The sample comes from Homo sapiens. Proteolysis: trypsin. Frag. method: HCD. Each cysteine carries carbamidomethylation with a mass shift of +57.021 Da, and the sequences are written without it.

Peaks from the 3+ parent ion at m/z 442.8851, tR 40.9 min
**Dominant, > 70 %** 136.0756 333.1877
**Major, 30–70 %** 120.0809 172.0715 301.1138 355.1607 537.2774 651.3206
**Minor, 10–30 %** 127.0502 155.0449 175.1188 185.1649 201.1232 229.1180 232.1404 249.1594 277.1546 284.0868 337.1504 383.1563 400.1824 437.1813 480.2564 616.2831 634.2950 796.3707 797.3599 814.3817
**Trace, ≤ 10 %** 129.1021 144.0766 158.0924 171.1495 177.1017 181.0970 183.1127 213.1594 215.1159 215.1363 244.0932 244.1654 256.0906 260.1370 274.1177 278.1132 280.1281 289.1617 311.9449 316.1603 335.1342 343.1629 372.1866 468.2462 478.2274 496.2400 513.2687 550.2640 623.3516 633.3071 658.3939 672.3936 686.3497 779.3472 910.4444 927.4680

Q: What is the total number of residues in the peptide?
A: Length: 12 residues.

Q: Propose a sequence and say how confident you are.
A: GNEVLYNGFTGR (99%)

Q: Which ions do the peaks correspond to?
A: 333.1877 y3 | 136.0756 imm Y | 537.2774 y5 | 651.3206 y6 | 172.0715 b2 | 120.0809 imm F | 301.1138 b3 | 634.2950 y6-NH3 | 480.2564 y4 | 249.1594 internal LY-CO | 797.3599 y7-NH3 | 201.1232 internal EV-CO | 232.1404 y2 | 155.0449 b2-NH3 | 175.1188 y1 | 814.3817 y7 | 185.1649 internal VL-CO | 400.1824 b4 | 383.1563 b4-NH3 | 284.0868 b3-NH3 | 229.1180 internal EV | 796.3707 y7-H2O | 277.1546 internal LY | 158.0924 y1-NH3 | 278.1132 internal YN | 316.1603 y3-NH3 | 633.3071 y6-H2O | 213.1594 internal VL | 513.2687 b5 | 927.4680 y8 | 496.2400 b5-NH3 | 215.1159 y2-NH3 | 343.1629 internal NEV | 260.1370 y5-H2O++ | 335.1342 internal YNG | 910.4444 y8-NH3 | 144.0766 a2 | 244.0932 internal NE | 372.1866 a4